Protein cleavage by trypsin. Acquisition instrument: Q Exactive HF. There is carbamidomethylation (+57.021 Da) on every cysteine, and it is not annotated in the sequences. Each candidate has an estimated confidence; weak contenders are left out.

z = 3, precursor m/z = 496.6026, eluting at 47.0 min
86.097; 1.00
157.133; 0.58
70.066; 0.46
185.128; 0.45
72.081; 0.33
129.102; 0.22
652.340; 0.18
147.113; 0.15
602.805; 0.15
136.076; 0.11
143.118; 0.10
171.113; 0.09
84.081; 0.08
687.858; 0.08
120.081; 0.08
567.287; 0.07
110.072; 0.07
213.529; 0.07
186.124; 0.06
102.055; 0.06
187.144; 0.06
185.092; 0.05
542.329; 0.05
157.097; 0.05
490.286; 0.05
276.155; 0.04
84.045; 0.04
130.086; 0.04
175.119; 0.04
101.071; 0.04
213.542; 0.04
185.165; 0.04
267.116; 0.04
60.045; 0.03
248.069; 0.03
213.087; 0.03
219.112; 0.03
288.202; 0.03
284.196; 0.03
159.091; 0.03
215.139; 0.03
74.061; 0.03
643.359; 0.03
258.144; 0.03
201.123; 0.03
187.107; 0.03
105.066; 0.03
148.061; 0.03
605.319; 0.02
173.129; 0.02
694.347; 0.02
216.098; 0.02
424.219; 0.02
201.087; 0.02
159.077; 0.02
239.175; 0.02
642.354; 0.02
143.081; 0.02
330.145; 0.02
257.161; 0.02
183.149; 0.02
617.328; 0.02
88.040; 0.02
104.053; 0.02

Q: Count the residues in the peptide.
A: Number of residues: 14.

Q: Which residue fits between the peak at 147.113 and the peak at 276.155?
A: The step is 129.042; glutamate (E) has residue mass 129.043 and matches it.

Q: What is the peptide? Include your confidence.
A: LAVAGKEDVDTLEK
How sure: very high

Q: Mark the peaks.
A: 147.113 [y(1)], 74.061 [y(1)++], 276.155 [y(2)], 490.286 [y(4)], 605.319 [y(5)], 567.287 [y(10)++], 602.805 [y(11)++], 652.340 [y(12)++], 687.858 [y(13)++], 185.128 [b(2)], 284.196 [b(3)], 129.102 [y(1)-H2O], 130.086 [y(1)-NH3], 258.144 [y(2)-H2O], 157.133 [a(2)], 143.118 [AV-CO internal], 171.113 [AV internal], 186.124 [GK internal], 187.144 [TL-CO internal], 215.139 [TL internal], 257.161 [AGK internal], 72.081 [V immonium], 84.045 [E-H2O immonium], 84.081 [K-NH3 immonium], 86.097 [L/I immonium], 88.040 [D immonium], 102.055 [E immonium]

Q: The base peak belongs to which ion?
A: Ion: L/I immonium. m/z: 86.097. Corresponds to the immonium ion of leucine or isoleucine.

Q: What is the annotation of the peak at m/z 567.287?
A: Ion: y(10)++. m/z: 567.287. Corresponds to the last 10 residues (GKEDVDTLEK), charge 2+.

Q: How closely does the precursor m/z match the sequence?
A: Theory gives m/z 496.6032; the error is then -1.3 ppm.

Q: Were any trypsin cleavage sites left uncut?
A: Total missed: 1 (after K6).